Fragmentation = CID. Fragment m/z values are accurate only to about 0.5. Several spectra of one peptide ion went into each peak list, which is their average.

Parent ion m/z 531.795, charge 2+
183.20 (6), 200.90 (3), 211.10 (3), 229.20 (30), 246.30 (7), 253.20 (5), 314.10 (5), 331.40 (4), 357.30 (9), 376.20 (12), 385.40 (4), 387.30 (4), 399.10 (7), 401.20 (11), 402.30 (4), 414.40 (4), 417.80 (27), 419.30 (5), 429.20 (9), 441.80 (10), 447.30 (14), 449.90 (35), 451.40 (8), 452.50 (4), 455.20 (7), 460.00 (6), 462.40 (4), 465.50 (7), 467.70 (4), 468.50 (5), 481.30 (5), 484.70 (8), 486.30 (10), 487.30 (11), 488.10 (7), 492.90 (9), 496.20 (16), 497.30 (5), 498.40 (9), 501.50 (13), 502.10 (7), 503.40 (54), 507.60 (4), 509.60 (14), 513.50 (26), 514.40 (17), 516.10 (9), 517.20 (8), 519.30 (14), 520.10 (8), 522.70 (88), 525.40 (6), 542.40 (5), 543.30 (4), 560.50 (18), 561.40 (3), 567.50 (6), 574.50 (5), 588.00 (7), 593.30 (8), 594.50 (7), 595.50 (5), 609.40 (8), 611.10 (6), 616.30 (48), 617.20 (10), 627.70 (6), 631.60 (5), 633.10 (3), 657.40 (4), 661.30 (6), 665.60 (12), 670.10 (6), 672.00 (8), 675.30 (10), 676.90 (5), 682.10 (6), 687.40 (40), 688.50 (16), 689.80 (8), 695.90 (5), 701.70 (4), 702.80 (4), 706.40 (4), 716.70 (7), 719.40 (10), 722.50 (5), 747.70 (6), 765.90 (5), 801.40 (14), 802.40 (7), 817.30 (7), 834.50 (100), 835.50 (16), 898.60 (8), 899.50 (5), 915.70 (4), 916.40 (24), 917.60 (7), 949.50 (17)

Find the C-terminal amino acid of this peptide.
K, that is, lysine.

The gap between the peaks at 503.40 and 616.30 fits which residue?
It works out to 112.90, which fits leucine or isoleucine (L/I) (residue mass 113.08).

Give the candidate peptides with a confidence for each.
{"LDFAIQEVK": "99%"}

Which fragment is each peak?
246.30 → y2
503.40 → y4
616.30 → y5
687.40 → y6
834.50 → y7
417.80 → y7(2+)
949.50 → y8
229.20 → b2
376.20 → b3
447.30 → b4
560.50 → b5
916.40 → b8
357.30 → y3-18
486.30 → y4-17
211.10 → b2-18
429.20 → b4-18
542.40 → b5-18
898.60 → b8-18
522.70 → prec-18(2+)
561.40 → b5+i
617.20 → y5+i
835.50 → y7+i
917.60 → b8+i

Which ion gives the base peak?
The peak at m/z 834.50 is the ion y7, which here means the last 7 residues (FAIQEVK), charge 1+.

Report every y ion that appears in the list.
y2, y4, y5, y6, y7 and y8.